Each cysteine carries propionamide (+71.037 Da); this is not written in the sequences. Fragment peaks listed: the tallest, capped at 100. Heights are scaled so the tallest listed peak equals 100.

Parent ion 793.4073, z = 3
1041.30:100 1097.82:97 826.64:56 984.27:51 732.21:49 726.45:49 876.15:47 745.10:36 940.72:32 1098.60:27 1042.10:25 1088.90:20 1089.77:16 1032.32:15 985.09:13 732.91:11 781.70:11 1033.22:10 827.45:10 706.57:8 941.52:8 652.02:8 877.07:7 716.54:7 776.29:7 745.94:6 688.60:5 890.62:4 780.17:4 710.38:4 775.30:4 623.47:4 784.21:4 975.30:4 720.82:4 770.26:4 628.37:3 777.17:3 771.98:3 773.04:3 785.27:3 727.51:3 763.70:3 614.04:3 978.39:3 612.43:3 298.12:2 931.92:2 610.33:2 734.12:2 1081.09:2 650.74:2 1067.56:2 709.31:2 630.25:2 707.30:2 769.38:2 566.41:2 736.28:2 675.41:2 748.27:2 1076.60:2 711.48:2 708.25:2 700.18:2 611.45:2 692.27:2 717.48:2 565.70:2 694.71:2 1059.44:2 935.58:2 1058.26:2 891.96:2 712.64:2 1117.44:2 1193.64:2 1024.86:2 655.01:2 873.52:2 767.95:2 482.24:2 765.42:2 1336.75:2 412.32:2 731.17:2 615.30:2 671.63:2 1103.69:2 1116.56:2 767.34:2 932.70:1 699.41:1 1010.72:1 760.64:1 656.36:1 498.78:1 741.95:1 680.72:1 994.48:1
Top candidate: AIINSEVYGEGDIVKDTEAQVK
ID confidence: 0.99
Runners-up: none in contention
Precursor error: -0.5 ppm
Explained intensity: 61%
Cleavages seen: 10 of 21
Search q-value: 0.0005
Order not shown by the fragments: A1-I2, D12-K22
Ion assignments: 1041.30 y19^2+; 1097.82 y20^2+; 826.64 y15^2+; 984.27 y18^2+; 732.21 y20^3+; 876.15 y16^2+; 745.10 y14^2+; 940.72 y17^2+; 1088.90 y20-H2O^2+ or y20-NH3^2+; 1032.32 y19-H2O^2+ or y19-NH3^2+; 652.02 y12^2+; 716.54 y13^2+; 890.62 b8; 710.38 b7-NH3; 623.47 y11^2+; 628.37 b6; 298.12 b3; 610.33 b6-H2O; 709.31 b7-H2O; 711.48 b7-NH3 iso1

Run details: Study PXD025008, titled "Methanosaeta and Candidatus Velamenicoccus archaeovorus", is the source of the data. Experimental condition: run type: fraction series; organism: Methanosaeta and Candidatus Velamenicoccus archaeovorus (enrichment culture); material: cells; medium: methanogenic medium with limonene as carbon source; extract: 10 000 S pellet (10kS cells); fraction: gel slice 10. The digesting enzyme was trypsin. Measured on LTQ Orbitrap Velos (CID). Fragments were measured at unit resolution, so match them within 0.5 m/z.